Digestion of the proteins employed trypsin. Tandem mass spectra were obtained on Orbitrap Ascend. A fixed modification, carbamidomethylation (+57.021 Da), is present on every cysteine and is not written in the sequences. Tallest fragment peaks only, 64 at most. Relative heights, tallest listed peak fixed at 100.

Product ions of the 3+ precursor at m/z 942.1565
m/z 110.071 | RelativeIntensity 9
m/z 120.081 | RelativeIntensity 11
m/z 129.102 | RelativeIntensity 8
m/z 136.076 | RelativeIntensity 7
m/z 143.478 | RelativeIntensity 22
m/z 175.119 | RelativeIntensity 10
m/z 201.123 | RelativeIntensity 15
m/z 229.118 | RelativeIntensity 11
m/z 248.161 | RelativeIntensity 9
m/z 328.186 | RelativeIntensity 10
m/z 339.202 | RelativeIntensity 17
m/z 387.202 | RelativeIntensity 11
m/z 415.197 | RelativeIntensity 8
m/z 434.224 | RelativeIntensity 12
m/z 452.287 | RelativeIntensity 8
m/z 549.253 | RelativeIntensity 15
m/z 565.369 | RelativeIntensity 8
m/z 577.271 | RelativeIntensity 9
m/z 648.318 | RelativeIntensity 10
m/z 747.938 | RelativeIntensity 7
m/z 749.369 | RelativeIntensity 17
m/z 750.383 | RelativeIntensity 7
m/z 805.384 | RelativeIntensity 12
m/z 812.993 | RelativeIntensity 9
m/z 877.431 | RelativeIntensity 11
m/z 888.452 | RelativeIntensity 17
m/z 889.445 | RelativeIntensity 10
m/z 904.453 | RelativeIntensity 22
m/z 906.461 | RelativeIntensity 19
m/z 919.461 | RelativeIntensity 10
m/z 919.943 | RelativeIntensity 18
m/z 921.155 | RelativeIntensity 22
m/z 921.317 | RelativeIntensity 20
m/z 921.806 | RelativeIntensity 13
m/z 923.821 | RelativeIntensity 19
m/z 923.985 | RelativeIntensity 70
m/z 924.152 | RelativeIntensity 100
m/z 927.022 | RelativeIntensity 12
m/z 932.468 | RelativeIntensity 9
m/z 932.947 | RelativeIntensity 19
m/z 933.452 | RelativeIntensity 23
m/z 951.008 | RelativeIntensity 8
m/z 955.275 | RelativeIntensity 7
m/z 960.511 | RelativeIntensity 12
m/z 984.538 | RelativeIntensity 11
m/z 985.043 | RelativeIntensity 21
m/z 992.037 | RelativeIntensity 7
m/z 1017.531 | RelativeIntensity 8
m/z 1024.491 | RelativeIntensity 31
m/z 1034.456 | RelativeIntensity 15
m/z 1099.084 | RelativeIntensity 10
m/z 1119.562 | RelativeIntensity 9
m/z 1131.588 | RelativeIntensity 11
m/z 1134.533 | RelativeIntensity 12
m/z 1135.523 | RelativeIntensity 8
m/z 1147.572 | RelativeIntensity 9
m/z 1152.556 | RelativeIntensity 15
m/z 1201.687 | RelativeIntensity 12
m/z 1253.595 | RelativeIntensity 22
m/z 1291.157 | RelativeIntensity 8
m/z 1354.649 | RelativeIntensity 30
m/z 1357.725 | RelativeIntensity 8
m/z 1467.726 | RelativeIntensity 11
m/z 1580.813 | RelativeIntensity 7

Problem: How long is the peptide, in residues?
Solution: Peptide length = 26 residues.

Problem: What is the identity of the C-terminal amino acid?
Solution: K (lysine).

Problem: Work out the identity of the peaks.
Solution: 248.161 [y2], 434.224 [y4], 549.253 [y5], 648.318 [y6], 749.369 [y7], 877.431 [y8], 1024.491 [y9], 1152.556 [y10], 1253.595 [y11], 1354.649 [y12], 1467.726 [y13], 1580.813 [y14], 906.461 [b9], 1357.725 [b13], 129.102 [y1-H2O], 1134.533 [y10-H2O], 1135.523 [y10-NH3], 951.008 [y17-H2O^2+], 1131.588 [y21-NH3^2+], 415.197 [b4-H2O], 888.452 [b9-H2O], 339.202 [internal PLQ], 452.287 [internal PLQL], 565.369 [internal PLQLL], 120.081 [immonium F]

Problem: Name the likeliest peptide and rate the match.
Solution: EFGVLSSSVPLQLLTTQFQTVDGETK, secure

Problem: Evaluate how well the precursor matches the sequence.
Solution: Compared with the calculated m/z (942.1587), the error amounts to -2.3 ppm.